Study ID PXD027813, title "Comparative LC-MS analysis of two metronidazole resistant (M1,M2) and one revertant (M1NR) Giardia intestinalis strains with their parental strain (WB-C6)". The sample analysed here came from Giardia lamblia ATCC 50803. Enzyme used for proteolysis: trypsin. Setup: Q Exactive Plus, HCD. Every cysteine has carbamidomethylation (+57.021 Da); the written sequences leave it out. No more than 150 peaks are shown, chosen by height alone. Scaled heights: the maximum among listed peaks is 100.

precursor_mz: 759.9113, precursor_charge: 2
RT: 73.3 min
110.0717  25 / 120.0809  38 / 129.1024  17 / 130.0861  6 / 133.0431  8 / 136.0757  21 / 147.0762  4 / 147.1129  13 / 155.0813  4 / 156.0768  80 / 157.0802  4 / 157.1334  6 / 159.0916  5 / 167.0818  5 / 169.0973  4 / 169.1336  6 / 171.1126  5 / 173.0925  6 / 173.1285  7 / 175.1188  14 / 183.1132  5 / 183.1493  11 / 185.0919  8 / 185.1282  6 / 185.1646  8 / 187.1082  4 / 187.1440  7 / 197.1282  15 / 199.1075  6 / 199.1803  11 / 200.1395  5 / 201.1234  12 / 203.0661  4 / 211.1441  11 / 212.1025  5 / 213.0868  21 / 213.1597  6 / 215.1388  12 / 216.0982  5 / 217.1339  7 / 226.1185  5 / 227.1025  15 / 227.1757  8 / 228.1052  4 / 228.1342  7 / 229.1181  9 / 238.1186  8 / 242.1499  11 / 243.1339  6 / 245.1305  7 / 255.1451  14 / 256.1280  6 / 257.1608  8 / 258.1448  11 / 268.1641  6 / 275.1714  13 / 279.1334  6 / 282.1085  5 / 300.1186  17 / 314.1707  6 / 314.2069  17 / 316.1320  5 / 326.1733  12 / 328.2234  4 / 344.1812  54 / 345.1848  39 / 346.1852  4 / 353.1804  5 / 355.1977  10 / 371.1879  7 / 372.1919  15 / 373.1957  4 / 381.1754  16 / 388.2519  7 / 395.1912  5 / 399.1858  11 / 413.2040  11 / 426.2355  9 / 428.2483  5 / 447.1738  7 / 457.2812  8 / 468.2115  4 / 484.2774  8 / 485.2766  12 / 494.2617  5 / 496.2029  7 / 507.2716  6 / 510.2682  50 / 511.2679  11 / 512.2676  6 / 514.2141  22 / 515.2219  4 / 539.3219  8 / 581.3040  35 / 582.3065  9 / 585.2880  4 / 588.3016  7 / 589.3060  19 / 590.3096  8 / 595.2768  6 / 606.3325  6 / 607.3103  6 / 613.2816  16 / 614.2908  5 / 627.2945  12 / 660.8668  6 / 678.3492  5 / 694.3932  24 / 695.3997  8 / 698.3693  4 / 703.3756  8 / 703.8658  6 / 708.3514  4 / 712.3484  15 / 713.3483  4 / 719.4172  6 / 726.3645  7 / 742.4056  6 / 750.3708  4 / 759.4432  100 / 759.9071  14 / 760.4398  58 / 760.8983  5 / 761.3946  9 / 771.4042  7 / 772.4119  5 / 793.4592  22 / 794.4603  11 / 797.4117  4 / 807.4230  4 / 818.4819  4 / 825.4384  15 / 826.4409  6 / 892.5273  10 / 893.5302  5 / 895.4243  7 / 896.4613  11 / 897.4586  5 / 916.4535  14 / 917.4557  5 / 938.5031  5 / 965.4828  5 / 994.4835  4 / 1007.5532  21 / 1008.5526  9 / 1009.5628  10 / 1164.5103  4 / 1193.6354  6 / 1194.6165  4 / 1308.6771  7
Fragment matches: 156.0768 y1 +H, 255.1451 y2 +V, 510.2682 y5 +PSA, 581.3040 y6 +A, 694.3932 y7 +I, 793.4592 y8 +V, 892.5273 y9 +V, 1007.5532 y10 +D, 1308.6771 y13 +DSV, 703.3756 y14^2 +P, 211.1441 b2 +IP, 326.1733 b3 +D, 413.2040 b4 +S, 627.2945 b6 +VD, 726.3645 b7 +V, 825.4384 b8 +V, 1009.5628 b10 +IA, 1193.6354 b12 +PS, 395.1912 b4-H2O, 494.2617 b5-H2O, 708.3514 b7-H2O, 807.4230 b8-H2O, 183.1493 a2, 698.3693 a7, 759.9071 precursor^2, 238.1186 int APS-H2O, 256.1280 int APS, 258.1448 int SAV, 282.1085 int PDS-H2O, 300.1186 int PDS, 314.1707 int VDV, 355.1977 int PSAV, 399.1858 int PDSV, 514.2141 int PDSVD, 613.2816 int PDSVDV, 110.0717 H immonium, 157.0802 y1 M+1, 511.2679 y5 M+1, 512.2676 y5 M+2, 515.2219 int PDSVD M+1, 582.3065 y6 M+1, 614.2908 int PDSVDV M+1, 695.3997 y7 M+1, 794.4603 y8 M+1, 826.4409 b8 M+1, 893.5302 y9 M+1, 1008.5526 y10 M+1
Sequence: IPDSVDVVIAPSAVH - 99%
Molecular formula: C68H111N17O22 | Calculated monoisotopic mass: 1517.8090 Da | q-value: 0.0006